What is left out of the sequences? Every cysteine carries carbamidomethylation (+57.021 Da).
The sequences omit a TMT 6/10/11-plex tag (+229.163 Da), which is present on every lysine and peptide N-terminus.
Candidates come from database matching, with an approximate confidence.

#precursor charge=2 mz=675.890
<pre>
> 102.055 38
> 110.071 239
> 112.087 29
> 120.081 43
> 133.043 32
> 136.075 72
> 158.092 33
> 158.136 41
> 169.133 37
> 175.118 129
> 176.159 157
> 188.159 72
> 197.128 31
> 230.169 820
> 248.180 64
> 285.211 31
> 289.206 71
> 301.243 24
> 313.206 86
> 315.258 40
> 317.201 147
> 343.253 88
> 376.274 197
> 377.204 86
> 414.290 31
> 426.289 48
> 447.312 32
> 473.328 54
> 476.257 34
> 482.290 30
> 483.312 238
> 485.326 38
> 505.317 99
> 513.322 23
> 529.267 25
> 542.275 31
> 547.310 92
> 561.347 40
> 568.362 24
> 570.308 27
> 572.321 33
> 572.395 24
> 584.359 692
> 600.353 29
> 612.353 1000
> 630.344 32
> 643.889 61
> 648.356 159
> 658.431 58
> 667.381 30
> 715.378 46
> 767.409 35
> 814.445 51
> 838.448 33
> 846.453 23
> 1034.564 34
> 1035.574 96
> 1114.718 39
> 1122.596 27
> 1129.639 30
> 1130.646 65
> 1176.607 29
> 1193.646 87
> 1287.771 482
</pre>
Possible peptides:
1. SPVAFDEK (confidence 95%)
Elemental formula: C56[13C]8H101N11[15N]2O18
Theoretical neutral mass: 1349.7597 Da
Share of listed intensity explained: 34%
Cleavages seen: 5 of 7
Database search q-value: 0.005
Source protein: Uncharacterized protein (NEMVEDRAFT_v1g91061, A7RRW9)
Protein positions: 600-607
Taxon: Nematostella vectensis
Precursor neutral mass: 1349.765 Da
Order taken from the database: P2-V3, F5-D6
Fragment ions:
| m/z | ion |
|---|---|
| 376.27 | y1+ |
| 505.32 | y2+ |
| 767.41 | y4+ |
| 838.45 | y5+ |
| 1034.56 | y7+ |
| 317.20 | b1+ |
| 513.32 | b3+ |
| 584.36 | b4+ |
| 846.45 | b6+ |
| 289.21 | a1+ |
| 485.33 | a3+ |
| 102.06 | imm E |
| 120.08 | imm F |
| 230.17 | whole tag |

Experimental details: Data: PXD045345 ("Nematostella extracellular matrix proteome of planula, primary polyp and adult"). Sample origin: Nematostella vectensis. Mesoglea decellularized with N-lauryl-sarcosinate and water washes; proteins solubilized in 1 M DTT at 90 °C, TCA precipitated, SP3 trypsin digestion, TMT10plex labelling pooled as TMT9plex, offline high pH RP fractionation, LC-MS/MS on Q Exactive. Conditions of this sample: material: decellularized mesoglea (extracellular matrix). Proteins were cut into peptides with trypsin. The mass spectrometer used for acquisition was Q Exactive.